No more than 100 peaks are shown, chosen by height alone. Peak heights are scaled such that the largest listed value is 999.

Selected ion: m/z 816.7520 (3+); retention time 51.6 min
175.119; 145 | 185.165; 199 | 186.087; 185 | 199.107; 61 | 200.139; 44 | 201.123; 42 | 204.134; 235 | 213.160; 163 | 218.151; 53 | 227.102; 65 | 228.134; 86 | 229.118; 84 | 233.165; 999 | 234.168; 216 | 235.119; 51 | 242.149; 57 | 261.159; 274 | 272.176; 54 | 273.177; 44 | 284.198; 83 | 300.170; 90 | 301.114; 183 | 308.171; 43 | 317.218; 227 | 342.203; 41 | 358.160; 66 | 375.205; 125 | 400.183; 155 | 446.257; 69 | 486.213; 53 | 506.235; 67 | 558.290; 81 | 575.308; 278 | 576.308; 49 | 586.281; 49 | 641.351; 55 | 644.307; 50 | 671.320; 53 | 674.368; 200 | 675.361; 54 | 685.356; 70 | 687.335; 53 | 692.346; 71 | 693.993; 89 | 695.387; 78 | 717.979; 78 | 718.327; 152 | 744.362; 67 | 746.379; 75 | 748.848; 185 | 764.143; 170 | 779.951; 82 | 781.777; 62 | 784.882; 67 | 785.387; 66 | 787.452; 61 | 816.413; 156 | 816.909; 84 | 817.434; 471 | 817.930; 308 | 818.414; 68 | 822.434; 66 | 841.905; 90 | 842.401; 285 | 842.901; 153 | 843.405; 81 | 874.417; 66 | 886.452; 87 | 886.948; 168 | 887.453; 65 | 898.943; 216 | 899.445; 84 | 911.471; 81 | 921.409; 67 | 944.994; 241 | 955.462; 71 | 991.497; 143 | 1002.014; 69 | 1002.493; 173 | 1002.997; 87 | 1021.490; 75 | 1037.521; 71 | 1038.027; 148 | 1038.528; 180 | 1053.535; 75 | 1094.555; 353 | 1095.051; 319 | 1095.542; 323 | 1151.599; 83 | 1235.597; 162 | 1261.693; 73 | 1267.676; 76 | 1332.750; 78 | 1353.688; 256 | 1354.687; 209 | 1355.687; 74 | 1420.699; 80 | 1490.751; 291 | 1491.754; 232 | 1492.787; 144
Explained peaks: 204.13 (y2 +GK); 317.22 (y3 +L); 446.26 (y4 +E); 575.31 (y5 +E); 674.37 (y6 +V); 787.45 (y7 +L); 1353.69 (y13); 1490.75 (y14 +H); 1037.52 (y20 2+); 1094.56 (y21 2+ +N); 261.16 (b2 +FL); 375.21 (b3 +N); 1002.01 (b19 2+); 886.45 (y17-NH3 2+); 233.17 (a2); 301.11 (NAD internal); 308.17 (GIH internal); 342.20 (LVE internal); 358.16 (VEE internal); 400.18 (NADV internal); 234.17 (a2 M+1); 576.31 (y5 M+1); 886.95 (y17-NH3 2+ M+1); 887.45 (y17-NH3 2+ M+2); 1038.03 (y20 2+ M+1); 1038.53 (y20 2+ M+2); 1095.05 (y21 2+ M+1); 1354.69 (y13 M+1); 1355.69 (y13 M+2); 1491.75 (y14 M+1)
Possible peptides:
1. FLNADVQGIHSEN(-17.03)GPVLVEELGK 35%

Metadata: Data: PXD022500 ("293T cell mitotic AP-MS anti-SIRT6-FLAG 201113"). The sample is from Homo sapiens. Conditions of this sample: strain: HEK293T; material: cells; treatment: paclitaxel (mitotic arrest); time: mitosis; medium: DMEM with 10% fetal bovine serum; extract: anti-FLAG immunoprecipitation, in-gel digest. The peptides come from proteins digested with trypsin. Fragmentation by HCD; spectra measured on Q Exactive HF.